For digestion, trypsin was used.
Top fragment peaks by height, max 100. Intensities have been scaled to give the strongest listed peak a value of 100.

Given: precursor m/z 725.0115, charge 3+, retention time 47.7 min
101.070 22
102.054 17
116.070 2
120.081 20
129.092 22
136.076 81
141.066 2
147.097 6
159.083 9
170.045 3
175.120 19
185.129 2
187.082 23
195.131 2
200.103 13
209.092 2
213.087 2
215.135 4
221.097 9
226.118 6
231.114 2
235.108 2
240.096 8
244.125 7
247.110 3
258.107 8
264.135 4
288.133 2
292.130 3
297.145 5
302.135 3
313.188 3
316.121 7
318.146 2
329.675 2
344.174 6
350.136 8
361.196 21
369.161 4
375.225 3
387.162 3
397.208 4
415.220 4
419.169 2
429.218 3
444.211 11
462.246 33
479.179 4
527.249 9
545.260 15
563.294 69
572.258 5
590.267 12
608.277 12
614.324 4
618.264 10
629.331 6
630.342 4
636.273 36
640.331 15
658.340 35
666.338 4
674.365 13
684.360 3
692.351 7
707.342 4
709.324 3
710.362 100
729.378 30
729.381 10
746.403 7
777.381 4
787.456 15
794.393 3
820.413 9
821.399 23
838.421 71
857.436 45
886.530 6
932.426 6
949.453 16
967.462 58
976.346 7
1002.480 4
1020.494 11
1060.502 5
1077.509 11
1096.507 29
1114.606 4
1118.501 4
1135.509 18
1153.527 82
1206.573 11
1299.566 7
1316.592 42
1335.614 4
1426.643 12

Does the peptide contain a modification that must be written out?
No, none.

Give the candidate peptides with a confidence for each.
1) DKAETLAQYGEEQFTTWR, probability 99%

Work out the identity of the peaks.
y1 175.120, y2 361.196, y3 462.246, y4 563.294, y5 710.362, y6 838.421, y7 967.462, y8 1096.507, y9 1153.527, y10 1316.592, b2 244.125, b4 444.211, b5 545.260, b6 658.340, b6²⁺ 329.675, b7 729.378, b8 857.436, b8²⁺ 429.218, b9 1020.494, b10 1077.509, b11 1206.573, b12 1335.614, y2-NH3 344.174, y5-H2O 692.351, y6-H2O 820.413, y6-NH3 821.399, y7-H2O 949.453, y9-H2O 1135.509, y10-NH3 1299.566, y11-H2O 1426.643, b2-H2O 226.118, b5-H2O 527.249, b6-H2O 640.331, b9-H2O 1002.480, b10-NH3 1060.502, a6 630.342, internal LA 185.129, internal AQ 200.103, internal EQ-H2O 240.096, internal EQ 258.107, internal QY-CO 264.135, internal TW 288.133, internal QY 292.130, internal AET 302.135, internal LAQ 313.188, internal YGE 350.136, internal AETL 415.220, internal YGEE 479.179, immonium Q 101.070, immonium E 102.054, immonium F 120.081, immonium Y 136.076

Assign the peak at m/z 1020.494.
m/z 1020.494 is labelled b9, which refers to the first 9 residues (DKAETLAQY), charge 1+.

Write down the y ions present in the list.
y1, y2, y3, y4, y5, y6, y7, y8, y9 and y10.

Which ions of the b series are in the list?
b2, b4, b5, b6, b7, b8, b9, b10, b11 and b12.